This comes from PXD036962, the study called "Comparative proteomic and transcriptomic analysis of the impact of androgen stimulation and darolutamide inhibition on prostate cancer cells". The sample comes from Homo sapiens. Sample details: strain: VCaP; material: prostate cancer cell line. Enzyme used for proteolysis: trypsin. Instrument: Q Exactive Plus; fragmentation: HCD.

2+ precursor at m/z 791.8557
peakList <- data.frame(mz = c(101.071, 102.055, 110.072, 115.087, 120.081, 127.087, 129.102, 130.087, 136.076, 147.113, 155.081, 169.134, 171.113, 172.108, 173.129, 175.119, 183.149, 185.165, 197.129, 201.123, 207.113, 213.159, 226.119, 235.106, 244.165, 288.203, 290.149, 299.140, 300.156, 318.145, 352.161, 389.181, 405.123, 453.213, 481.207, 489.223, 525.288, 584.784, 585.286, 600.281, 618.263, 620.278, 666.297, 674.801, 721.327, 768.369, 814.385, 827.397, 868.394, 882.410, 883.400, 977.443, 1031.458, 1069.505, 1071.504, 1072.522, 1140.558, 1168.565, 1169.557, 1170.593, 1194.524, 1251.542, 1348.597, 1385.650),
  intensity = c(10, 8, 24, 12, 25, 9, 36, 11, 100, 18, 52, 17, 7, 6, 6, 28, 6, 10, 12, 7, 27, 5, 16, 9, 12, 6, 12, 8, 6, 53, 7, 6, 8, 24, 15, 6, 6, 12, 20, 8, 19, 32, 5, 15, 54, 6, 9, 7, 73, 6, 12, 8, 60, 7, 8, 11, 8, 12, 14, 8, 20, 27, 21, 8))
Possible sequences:
  AYPGYYFTGD(-h2o)GAYR (0.85)
  anything else (0.15)
Modifications: dehydration on D10; Mass error: +5.1 ppm; Share of listed intensity explained: 56%; Bonds covered: 8 of 13; Protein match: Acetyl-coenzyme A synthetase 2-like, mitochondrial (ACSS1, Q9NUB1); Stretches of unproven order: A1-Y2, G9-Y13
Fragment assignments:
120.081	immonium F
127.087	internal-PG-CO
136.076	immonium Y
155.081	internal-PG
175.119	y1
207.113	a2
235.106	b2
318.145	internal-YPG
352.161	y7-H2O++
389.181	b4
481.207	internal-YPGY
620.278	y6
674.801	y12++
721.327	y7
868.394	y8
1031.458	y9
1194.524	y10
1251.542	y11
1348.597	y12